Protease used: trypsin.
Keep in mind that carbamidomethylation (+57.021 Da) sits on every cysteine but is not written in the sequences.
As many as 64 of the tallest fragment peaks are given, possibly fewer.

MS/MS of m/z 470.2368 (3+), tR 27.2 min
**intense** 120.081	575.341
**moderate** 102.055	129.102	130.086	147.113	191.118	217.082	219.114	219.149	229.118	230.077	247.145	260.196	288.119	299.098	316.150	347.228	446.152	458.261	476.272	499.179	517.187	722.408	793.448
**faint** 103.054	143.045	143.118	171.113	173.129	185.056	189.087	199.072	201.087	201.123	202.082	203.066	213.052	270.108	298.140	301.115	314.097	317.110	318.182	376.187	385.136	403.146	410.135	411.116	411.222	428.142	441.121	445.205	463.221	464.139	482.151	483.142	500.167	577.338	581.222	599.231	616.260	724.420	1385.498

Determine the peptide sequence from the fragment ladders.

Precursor m/z = 470.2368, charge = 3+, neutral mass = 1407.689 Da.

y ladder, read from the C-terminal end, beginning with water plus a proton (19.018):
y1 147.113: +128.095 = K
y2 260.196: +113.083 = L/I
y3 347.228: +87.032 = S
y4 476.272: +129.044 = E
y5 575.341: +99.069 = V
y6 722.408: +147.067 = F
y7 793.448: +71.040 = A
Remaining mass between the last y ion and MH+: 615.25 = an unresolved gap

b series | from N-terminus | start H+ (1.007):
b2 230.077: +229.070 = possibly D + N (order not shown)
b3 317.110: +87.033 = S
b4 446.152: +129.042 = E
b5 517.187: +71.035 = A
b6 616.260: +99.073 = V

Sequence with mass gaps: [gap 229.070]SEAVAFVESLK. Each L may be isoleucine.

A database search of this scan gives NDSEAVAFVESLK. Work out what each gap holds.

- ND: calculated 229.070, observed 229.070
The whole peptide comes to 1407.688 Da, against 1407.689 measured.

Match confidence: almost certain
What each peak is:
  102.055 E immonium
  120.081 F immonium
  129.102 y1-H2O
  130.086 y1-NH3
  143.118 AV-CO internal
  147.113 y1
  171.113 AV internal
  173.129 SL-CO internal
  185.056 DS-H2O internal
  189.087 SE-CO internal
  191.118 AF-CO internal
  199.072 SE-H2O internal
  201.087 EA internal
  201.123 SL internal
  202.082 a2
  203.066 DS internal
  213.052 b2-NH3
  217.082 SE internal
  219.114 AF internal
  219.149 FV-CO internal
  229.118 VE internal
  230.077 b2
  247.145 FV internal
  260.196 y2
  270.108 SEA-H2O internal
  288.119 SEA internal
  298.140 VES-H2O internal
  299.098 b3-H2O
  316.150 VES internal
  317.110 b3
  318.182 VAF internal
  347.228 y3
  376.187 FVE internal
  403.146 DSEA internal
  428.142 b4-H2O
  446.152 b4
  458.261 y4-H2O
  463.221 FVES internal
  476.272 y4
  499.179 b5-H2O
  500.167 b5-NH3
  517.187 b5
  575.341 y5
  599.231 b6-NH3
  616.260 b6
  722.408 y6
  793.448 y7